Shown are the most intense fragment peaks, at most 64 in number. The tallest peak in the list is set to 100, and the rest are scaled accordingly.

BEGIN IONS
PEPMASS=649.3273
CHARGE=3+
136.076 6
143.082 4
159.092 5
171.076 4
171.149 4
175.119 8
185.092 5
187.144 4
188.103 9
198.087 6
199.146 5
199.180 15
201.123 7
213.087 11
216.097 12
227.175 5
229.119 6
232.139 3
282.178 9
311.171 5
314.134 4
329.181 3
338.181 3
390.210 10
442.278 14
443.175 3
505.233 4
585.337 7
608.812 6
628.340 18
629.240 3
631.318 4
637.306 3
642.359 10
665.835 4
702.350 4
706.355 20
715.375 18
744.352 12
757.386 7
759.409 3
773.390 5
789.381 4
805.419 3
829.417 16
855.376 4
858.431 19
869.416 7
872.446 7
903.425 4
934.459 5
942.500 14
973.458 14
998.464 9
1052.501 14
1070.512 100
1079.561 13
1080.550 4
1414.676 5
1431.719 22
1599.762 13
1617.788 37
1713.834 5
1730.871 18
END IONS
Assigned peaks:
- 159.092: W immonium
- 175.119: y1
- 188.103: a2
- 198.087: b2-H2O
- 216.097: b2
- 311.171: b3-H2O
- 329.181: b3
- 390.210: y3
- 505.233: y4
- 608.812: y10²⁺
- 665.835: y11²⁺
- 715.375: y6
- 829.417: y7
- 942.500: y8
- 1079.561: y9
- 1414.676: y12-NH3
- 1431.719: y12
- 1599.762: y13-H2O
- 1617.788: y13
- 1713.834: y14-NH3
- 1730.871: y14
Best match: NTLWTNHHLNPLDNTR
Posterior probability: 0.99
PTMs: none
Molecular formula: C84H128N28O26
Calculated mass: 1944.9555 Da
Share of listed intensity explained: 37%
From protein: Endoplasmic reticulum-Golgi intermediate compartment protein (SMACR_04901, A0A8S8ZLH8)
Organism: Sordaria macrospora
Precursor neutral mass: 1944.960 Da

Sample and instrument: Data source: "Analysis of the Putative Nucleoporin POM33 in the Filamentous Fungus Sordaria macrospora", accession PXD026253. The sample material stems from Sordaria macrospora. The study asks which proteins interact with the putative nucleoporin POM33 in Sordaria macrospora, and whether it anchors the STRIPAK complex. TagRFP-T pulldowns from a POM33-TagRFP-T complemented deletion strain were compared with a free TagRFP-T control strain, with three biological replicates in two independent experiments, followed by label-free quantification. Experimental condition: material: mycelium; medium: biomalt maize medium (BMM), liquid; time: 3 days growth; extract: anti-TagRFP-T pulldown, in-gel tryptic digest. The digest was prepared with trypsin. Instrument of acquisition: Q Exactive HF. Fragment m/z values are singly charged equivalents where a charge could be assigned, and as recorded otherwise.